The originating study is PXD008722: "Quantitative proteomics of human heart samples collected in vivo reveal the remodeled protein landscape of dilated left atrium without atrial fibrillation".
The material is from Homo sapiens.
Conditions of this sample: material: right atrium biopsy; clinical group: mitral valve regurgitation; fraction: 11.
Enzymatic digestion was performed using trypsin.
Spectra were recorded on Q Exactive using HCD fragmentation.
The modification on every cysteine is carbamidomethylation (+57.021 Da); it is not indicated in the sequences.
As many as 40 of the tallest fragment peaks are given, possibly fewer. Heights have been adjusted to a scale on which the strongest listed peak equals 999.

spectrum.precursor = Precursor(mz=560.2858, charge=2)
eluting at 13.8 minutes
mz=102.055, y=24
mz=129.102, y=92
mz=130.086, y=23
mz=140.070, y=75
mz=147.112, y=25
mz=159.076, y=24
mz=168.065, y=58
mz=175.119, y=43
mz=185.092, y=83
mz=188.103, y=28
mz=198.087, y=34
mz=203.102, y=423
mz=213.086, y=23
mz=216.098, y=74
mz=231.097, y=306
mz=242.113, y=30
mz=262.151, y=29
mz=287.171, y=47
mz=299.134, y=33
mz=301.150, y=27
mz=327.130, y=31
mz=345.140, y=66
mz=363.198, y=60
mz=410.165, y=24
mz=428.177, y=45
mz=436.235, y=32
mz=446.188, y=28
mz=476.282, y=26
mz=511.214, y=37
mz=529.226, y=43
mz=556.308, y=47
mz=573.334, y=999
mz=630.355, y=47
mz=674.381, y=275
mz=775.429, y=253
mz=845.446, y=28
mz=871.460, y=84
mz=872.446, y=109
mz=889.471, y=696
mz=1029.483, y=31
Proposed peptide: TENTTPITSR
Assignment confidence: firm
Modified residues: none
Formula: C45H78N14O19
Mass error: +0.3 ppm
Explained intensity: 86%
Taxon: Homo sapiens
Residues whose order the peaks leave open: T1-E2
Fragment matches: y1 (175.12), y2 (262.15), y3 (363.20), y4 (476.28), y5 (573.33), y5++ (287.17), y6 (674.38), y7 (775.43), y8 (889.47), b2 (231.10), b3 (345.14), b4 (446.19), y5-NH3 (556.31), y8-H2O (871.46), y8-NH3 (872.45), y8-H2O++ (436.24), b2-H2O (213.09), b3-H2O (327.13), b4-H2O (428.18), b5-H2O (529.23), a2 (203.10), NT-CO internal (188.10), NT-H2O internal (198.09), NT internal (216.10), immonium E (102.06)